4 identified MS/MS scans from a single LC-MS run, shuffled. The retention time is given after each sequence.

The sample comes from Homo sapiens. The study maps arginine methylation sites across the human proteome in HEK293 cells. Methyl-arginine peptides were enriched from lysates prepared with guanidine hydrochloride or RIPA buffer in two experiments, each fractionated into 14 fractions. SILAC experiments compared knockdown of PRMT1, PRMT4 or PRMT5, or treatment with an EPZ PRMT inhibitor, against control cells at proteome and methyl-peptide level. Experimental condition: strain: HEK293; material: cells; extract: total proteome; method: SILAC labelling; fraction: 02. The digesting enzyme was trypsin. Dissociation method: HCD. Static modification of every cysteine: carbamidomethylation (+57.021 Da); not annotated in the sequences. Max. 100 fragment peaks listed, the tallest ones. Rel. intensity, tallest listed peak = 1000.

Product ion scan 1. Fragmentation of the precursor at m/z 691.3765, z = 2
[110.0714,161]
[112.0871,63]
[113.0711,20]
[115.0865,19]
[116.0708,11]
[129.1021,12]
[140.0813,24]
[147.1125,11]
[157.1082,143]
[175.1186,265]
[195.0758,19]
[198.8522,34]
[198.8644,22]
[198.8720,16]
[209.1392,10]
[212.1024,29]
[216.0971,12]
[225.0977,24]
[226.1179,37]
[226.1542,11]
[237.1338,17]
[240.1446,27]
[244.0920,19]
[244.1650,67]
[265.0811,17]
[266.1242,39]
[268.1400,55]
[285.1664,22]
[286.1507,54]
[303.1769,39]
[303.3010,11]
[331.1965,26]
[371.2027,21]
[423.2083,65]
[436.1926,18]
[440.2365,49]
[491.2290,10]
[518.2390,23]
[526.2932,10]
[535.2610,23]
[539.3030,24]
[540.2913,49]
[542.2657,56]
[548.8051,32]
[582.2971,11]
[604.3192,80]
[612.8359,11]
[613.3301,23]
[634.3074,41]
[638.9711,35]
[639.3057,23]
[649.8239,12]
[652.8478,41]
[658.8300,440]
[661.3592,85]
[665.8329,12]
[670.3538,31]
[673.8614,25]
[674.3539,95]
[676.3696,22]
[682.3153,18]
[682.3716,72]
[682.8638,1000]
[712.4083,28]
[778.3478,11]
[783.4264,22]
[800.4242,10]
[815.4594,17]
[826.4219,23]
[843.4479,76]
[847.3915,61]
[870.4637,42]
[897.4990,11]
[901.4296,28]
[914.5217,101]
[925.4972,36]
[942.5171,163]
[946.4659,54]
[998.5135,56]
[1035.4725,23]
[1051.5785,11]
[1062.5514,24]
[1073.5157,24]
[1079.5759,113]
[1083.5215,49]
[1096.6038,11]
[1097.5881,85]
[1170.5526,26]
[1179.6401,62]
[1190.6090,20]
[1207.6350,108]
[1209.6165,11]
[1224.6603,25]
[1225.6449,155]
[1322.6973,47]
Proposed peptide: RQVQSLMVHQR, probability 0.99
Assignments: {"prec-NH3++": 682.8638, "y1": 175.1186, "b8": 942.5171, "imm H": 110.0714, "y10": 1225.6449, "y1-H2O": 157.1082, "b9": 1079.5759, "b10": 1207.6350, "a8": 914.5217, "y9": 1097.5881, "b10++": 604.3192, "b7": 843.4479, "prec-H2O++": 682.3716, "y3-NH3": 423.2083, "imm R-NH3": 112.0871, "a10": 1179.6401, "y8": 998.5135, "b2-NH3": 268.1400, "y2-NH3": 286.1507, "b9++": 540.2913, "y3": 440.2365, "y7": 870.4637, "internal HQ": 266.1242, "y2": 303.1769, "b8-NH3": 925.4972, "b6": 712.4083, "b9-NH3": 1062.5514, "y4": 539.3030, "y10++": 613.3301, "b7-NH3": 826.4219, "y6": 783.4264, "b2": 285.1664, "b10-NH3": 1190.6090, "internal VH": 237.1338, "a7": 815.4594, "internal QS": 216.0971, "b5-NH3": 582.2971, "a9": 1051.5785, "internal VH-CO": 209.1392}
Eluted at 14.7 min

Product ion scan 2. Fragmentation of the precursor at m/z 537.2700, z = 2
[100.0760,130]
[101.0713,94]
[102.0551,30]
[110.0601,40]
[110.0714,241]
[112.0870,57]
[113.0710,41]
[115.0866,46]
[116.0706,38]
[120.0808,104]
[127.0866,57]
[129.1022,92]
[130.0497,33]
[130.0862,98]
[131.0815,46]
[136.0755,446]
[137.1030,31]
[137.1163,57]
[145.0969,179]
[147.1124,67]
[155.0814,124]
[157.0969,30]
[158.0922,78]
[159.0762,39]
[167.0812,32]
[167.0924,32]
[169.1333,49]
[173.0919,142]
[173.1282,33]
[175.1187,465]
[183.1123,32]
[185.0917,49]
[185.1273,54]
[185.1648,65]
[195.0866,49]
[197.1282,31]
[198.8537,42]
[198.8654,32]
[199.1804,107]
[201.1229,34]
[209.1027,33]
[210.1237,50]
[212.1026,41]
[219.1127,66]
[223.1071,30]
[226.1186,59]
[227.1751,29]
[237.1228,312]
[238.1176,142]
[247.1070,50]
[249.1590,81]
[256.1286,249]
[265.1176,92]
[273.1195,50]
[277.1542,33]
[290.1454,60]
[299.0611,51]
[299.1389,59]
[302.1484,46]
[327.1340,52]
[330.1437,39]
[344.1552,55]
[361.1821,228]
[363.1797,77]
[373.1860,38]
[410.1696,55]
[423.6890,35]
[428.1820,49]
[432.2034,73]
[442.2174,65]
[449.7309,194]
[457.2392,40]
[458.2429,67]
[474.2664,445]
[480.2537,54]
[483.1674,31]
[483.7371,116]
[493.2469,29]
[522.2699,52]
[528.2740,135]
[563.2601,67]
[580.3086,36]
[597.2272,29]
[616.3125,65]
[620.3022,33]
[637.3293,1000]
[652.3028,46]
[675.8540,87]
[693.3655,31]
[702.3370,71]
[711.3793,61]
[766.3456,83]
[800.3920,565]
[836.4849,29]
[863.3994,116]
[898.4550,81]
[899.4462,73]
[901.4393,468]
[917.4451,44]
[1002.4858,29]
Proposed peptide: ATTYYLADR, probability 0.90
Assignments: {"y5": 637.3293, "y6": 800.3920, "y7": 901.4393, "y1": 175.1187, "imm Y": 136.0755, "y4": 474.2664, "internal TY-CO": 237.1228, "b3-H2O": 256.1286, "y3": 361.1821, "a2": 145.0969, "b2": 173.0919, "b2-H2O": 155.0814, "internal TY": 265.1176, "internal YL-CO": 249.1590, "y1-NH3": 158.0922, "y7-H2O++": 442.2174, "y2": 290.1454, "internal YY-CO": 299.1389, "imm R-NH3": 112.0870, "y3-NH3": 344.1552, "internal TYY-H2O": 410.1696, "internal LA": 185.1273, "internal YY": 327.1340, "internal TY-H2O": 247.1070, "y2-NH3": 273.1195, "internal TYY": 428.1820, "y4-NH3": 457.2392, "y5-NH3": 620.3022, "internal YL": 277.1542, "y8": 1002.4858}
Eluted at 27.9 min

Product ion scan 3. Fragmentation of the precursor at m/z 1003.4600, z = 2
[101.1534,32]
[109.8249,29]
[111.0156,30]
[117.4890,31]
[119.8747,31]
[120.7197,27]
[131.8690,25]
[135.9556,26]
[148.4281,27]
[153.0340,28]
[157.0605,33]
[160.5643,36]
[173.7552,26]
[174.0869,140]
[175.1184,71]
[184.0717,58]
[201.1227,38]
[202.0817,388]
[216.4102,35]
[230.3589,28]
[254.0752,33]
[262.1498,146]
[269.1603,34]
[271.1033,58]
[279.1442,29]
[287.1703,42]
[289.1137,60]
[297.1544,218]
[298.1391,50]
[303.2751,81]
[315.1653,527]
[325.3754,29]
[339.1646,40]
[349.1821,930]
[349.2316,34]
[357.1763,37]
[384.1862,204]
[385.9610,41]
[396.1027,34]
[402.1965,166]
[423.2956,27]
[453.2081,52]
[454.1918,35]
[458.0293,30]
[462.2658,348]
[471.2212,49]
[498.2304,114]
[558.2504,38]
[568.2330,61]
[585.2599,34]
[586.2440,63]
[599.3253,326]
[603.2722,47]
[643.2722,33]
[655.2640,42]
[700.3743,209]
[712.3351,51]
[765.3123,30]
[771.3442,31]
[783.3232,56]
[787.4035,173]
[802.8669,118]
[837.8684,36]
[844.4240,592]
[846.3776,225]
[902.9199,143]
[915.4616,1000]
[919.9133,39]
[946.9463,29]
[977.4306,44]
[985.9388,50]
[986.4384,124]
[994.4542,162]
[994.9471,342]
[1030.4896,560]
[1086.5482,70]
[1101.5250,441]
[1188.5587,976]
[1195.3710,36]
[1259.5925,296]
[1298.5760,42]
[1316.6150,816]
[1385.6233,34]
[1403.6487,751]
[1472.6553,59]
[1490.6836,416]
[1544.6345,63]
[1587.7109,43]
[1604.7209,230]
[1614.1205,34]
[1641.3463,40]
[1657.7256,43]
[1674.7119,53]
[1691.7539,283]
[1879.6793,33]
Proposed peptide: NSLSNSSGASADAGSTHISSR, probability 0.99
Assignments: {"y9": 915.4616, "y12": 1188.5587, "y3": 349.1821, "y14": 1316.6150, "y15": 1403.6487, "y8": 844.4240, "y10": 1030.4896, "b3": 315.1653, "y11": 1101.5250, "y16": 1490.6836, "b2": 202.0817, "y4": 462.2658, "prec-NH3++": 994.9471, "y5": 599.3253, "y13": 1259.5925, "y18": 1691.7539, "y17": 1604.7209, "y18++": 846.3776, "b3-H2O": 297.1544, "y6": 700.3743, "b4-H2O": 384.1862, "y7": 787.4035, "b4": 402.1965, "prec-H2O++": 994.4542, "y2": 262.1498, "y19++": 902.9199, "a2": 174.0869, "y17++": 802.8669, "b5-H2O": 498.2304, "y1": 175.1184, "b6-NH3": 586.2440, "internal SNS": 289.1137, "y16-H2O": 1472.6553, "internal SNS-H2O": 271.1033, "b2-H2O": 184.0717, "y18-NH3": 1674.7119, "b3-NH3": 298.1391, "b6": 603.2722, "b18": 1657.7256, "a3": 287.1703, "internal SL": 201.1227, "y18-NH3++": 837.8684, "b6-H2O": 585.2599}
Eluted at 19.2 min

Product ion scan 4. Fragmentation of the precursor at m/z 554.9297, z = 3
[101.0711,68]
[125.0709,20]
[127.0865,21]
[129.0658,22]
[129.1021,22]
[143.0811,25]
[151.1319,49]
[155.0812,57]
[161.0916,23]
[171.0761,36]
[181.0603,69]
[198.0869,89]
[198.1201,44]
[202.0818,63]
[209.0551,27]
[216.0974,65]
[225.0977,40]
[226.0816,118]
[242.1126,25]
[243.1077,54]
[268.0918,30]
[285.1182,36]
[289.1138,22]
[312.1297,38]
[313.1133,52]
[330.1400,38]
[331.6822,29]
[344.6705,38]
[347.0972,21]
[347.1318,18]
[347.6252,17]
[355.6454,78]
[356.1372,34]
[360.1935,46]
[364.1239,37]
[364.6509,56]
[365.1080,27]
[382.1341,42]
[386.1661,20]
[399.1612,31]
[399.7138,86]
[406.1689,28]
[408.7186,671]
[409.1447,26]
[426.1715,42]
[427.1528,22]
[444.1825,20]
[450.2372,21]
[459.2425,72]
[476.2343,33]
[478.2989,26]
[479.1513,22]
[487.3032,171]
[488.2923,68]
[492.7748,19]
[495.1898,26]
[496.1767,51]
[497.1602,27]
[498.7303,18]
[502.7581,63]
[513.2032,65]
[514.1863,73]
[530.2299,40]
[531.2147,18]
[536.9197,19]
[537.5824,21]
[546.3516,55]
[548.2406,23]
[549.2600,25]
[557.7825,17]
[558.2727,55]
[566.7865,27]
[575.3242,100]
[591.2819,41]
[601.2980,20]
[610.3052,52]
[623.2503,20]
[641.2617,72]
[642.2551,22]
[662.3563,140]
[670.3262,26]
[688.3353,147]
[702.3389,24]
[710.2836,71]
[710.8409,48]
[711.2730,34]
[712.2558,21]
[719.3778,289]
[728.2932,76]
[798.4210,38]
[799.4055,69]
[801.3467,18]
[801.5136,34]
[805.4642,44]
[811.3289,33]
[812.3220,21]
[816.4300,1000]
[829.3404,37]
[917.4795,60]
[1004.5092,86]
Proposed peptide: QNSNSQSTPGSSGQRK, probability 0.99
Assignments: {"y8": 816.4300, "y8++": 408.7186, "y7": 719.3778, "y6": 662.3563, "b2-NH3": 226.0816, "y5": 575.3242, "internal SQ-H2O": 198.0869, "y10": 1004.5092, "y8-H2O++": 399.7138, "b7-H2O": 728.2932, "b5-NH3": 514.1863, "y9++": 459.2425, "b6-H2O": 641.2617, "y8-NH3": 799.4055, "a1": 101.0711, "y4": 488.2923, "b5-H2O": 513.2032, "internal SQ": 216.0974, "internal NS": 202.0818, "y10++": 502.7581, "y9": 917.4795, "internal PG": 155.0812, "y11-NH3++": 558.2727, "b2": 243.1077, "b3-NH3": 313.1133, "y12++": 610.3052, "y14++": 710.8409, "y7++": 360.1935, "b4-H2O": 426.1715, "b2-H2O": 225.0977, "y8-H2O": 798.4210, "b3": 330.1400, "b3-H2O": 312.1297, "b8-H2O": 829.3404, "y6++": 331.6822, "y11++": 566.7865, "prec-NH3+++": 549.2600, "internal PGS": 242.1126, "internal SNS": 289.1138, "y1-H2O": 129.1021, "b4-NH3": 427.1528, "internal PG-CO": 127.0865, "y9-H2O++": 450.2372, "internal PGSSG": 386.1661, "b4": 444.1825, "y12-H2O++": 601.2980, "b5": 531.2147, "y11-H2O++": 557.7825}
Eluted at 4.5 min